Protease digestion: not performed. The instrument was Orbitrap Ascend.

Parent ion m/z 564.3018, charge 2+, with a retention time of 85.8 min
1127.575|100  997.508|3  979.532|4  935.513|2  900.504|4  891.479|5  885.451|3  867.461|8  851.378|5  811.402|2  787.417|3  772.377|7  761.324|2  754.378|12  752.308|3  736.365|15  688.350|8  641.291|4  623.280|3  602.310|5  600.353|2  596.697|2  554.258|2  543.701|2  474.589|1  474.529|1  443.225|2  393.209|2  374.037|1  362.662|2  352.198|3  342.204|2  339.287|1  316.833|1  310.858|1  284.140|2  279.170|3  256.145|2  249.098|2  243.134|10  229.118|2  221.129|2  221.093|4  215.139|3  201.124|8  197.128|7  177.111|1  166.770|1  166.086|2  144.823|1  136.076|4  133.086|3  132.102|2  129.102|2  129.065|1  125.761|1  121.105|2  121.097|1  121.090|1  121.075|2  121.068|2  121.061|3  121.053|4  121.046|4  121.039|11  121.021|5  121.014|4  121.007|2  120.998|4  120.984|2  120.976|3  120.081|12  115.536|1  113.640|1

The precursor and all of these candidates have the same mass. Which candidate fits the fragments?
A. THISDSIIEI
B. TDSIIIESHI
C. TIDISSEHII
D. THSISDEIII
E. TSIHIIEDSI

A; THISDSIIEI. Tally of matched b and y ions: 6 for A, 1 for B, 2 for C, 2 for D and 1 for E.

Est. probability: 98%
Peaks accounted for:
m/z 132.102: y(1)
m/z 243.134: y(2)-H2O
m/z 352.198: b(3)
m/z 554.258: b(5)
m/z 623.280: b(6)-H2O
m/z 641.291: b(6)
m/z 736.365: b(7)-H2O
m/z 754.378: b(7)
m/z 867.461: b(8)